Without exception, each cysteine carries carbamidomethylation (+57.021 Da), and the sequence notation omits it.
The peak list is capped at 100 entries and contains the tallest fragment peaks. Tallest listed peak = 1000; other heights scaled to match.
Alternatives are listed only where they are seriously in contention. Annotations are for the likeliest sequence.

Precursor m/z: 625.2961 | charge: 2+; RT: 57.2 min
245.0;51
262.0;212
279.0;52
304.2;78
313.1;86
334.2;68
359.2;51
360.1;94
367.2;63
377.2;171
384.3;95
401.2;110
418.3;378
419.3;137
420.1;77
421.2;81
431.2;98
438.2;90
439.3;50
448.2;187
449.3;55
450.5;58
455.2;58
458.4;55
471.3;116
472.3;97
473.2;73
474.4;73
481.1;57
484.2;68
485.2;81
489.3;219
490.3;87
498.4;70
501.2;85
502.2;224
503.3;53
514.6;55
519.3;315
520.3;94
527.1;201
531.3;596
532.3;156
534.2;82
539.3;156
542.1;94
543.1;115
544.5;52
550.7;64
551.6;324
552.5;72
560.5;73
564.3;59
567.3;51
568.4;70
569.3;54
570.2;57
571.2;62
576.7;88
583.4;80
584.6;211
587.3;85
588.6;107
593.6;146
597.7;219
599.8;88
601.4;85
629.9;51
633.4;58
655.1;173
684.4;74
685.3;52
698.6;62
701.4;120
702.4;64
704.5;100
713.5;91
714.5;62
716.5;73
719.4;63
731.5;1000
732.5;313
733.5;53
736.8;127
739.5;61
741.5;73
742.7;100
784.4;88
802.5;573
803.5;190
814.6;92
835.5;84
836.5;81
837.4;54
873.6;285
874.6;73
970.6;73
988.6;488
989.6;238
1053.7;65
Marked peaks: 304.2 y2 +RE, 418.3 y3 +N, 531.3 y4 +I, 731.5 y6 +LS, 802.5 y7 +A, 873.6 y8 +A, 988.6 y9 +D, 262.0 b2 +NM[+15.9949], 377.2 b3 +D, 448.2 b4 +A, 519.3 b5 +A, 719.4 b7 +LS, 401.2 y3-NH3, 970.6 y9-H2O, 245.0 b2-NH3, 359.2 b3-H2O, 360.1 b3-NH3, 431.2 b4-NH3, 501.2 b5-H2O, 502.2 b5-NH3, 701.4 b7-H2O, 419.3 y3+i, 449.3 b4+i, 503.3 b5-NH3+i, 520.3 b5+i, 532.3 y4+i, 732.5 y6+i, 803.5 y7+i, 874.6 y8+i, 989.6 y9+i
Possible identities: {"NM[+15.9949]DAALSINRE": "99%"}
Modified residues: oxidation on M2
Elemental formula: C49H84N16O20S
Intensity explained: 51%
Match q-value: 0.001
Source protein: Fatty acid synthase subunit alpha (fas2, Q10289)
Position in protein: 68-78
Observed mass: 1248.578 Da
Residues whose order the peaks leave open: N1-M2, L6-S7, R10-E11

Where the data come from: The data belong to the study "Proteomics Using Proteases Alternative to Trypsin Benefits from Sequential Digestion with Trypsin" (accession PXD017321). Material from Schizosaccharomyces pombe OY26 was analysed. Recorded for this sample: strain: oy26; material: whole cell lysate; extract: in-gel digest with GluC. Protease: Glu-C. MS instrument: LTQ Orbitrap Elite | fragmentation: CID. The fragment scans are low resolution (about ±0.5 m/z).